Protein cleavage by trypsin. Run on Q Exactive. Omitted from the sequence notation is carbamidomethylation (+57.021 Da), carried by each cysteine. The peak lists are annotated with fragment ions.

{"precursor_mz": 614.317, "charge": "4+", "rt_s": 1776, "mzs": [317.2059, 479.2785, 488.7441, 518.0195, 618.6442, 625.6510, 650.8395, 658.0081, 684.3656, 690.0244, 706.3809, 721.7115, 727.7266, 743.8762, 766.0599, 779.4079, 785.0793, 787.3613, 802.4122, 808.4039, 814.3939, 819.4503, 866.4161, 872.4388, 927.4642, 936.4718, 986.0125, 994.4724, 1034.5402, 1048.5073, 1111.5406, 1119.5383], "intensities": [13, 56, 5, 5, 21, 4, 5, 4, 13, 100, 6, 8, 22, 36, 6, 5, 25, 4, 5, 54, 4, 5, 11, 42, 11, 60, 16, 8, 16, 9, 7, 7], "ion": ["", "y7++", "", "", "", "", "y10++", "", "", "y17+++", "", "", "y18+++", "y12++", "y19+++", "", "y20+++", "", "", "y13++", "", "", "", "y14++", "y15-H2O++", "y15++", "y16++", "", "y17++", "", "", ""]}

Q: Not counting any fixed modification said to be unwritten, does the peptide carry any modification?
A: No, none.

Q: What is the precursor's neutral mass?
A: The expression (m/z − 1.00728) × 4 evaluates to 2453.239 Da.

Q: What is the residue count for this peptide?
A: Number of residues: 21.

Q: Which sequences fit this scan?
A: TGDLPVQKEGEEVDYRNVLHR, 99%

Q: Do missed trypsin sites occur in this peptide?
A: 2, located after K8 and R16.

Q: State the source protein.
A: 4-hydroxy-3-methylbut-2-en-1-yl diphosphate synthase (ferredoxin), chloroplastic (ISPG, F4K0E8), residues 390 to 410 (shared; other genes: 2).

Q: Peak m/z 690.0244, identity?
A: Peak m/z 690.0244 -> y17+++: the last 17 residues (PVQKEGEEVDYRNVLHR), charge 3+.